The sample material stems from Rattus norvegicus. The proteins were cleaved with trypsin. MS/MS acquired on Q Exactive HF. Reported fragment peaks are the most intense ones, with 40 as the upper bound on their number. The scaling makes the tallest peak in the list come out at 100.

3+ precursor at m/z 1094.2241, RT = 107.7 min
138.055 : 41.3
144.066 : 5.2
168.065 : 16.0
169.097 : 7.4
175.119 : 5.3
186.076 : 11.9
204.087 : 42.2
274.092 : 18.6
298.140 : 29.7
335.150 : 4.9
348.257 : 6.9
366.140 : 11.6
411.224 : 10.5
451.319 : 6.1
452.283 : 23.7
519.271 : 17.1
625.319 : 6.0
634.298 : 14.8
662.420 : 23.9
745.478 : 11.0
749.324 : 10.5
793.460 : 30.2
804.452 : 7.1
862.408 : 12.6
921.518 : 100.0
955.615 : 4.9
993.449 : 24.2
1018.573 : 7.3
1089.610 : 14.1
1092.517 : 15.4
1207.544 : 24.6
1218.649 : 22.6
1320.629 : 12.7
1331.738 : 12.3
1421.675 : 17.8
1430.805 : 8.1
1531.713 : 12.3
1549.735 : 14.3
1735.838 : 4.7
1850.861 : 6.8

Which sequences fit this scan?
[TMTpro]-FPLMQPAELVDSVQTLDVMLDDALC[Carbamidomethyl]R (prob. 99%)

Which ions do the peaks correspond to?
{"175.119": "y1+", "335.150": "y2+", "519.271": "y4+", "634.298": "y5+", "749.324": "y6+", "862.408": "y7+", "993.449": "y8+", "1092.517": "y9+", "1207.544": "y10+", "1320.629": "y11+", "1421.675": "y12+", "1549.735": "y13+", "1735.838": "y15+", "1850.861": "y16+", "452.283": "b1+", "662.420": "b3+", "793.460": "b4+", "921.518": "b5+", "1018.573": "b6+", "1089.610": "b7+", "1218.649": "b8+", "1331.738": "b9+", "1430.805": "b10+", "1531.713": "y13-H2O+", "169.097": "int PA", "298.140": "int PAE", "411.224": "int PAEL", "625.319": "int PAELVD"}

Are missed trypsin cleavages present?
Missed cleavages: none.

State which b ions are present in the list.
b1, b3, b4, b5, b6, b7, b8, b9 and b10.

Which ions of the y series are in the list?
y1, y2, y4, y5, y6, y7, y8, y9, y10, y11, y12, y13, y15 and y16.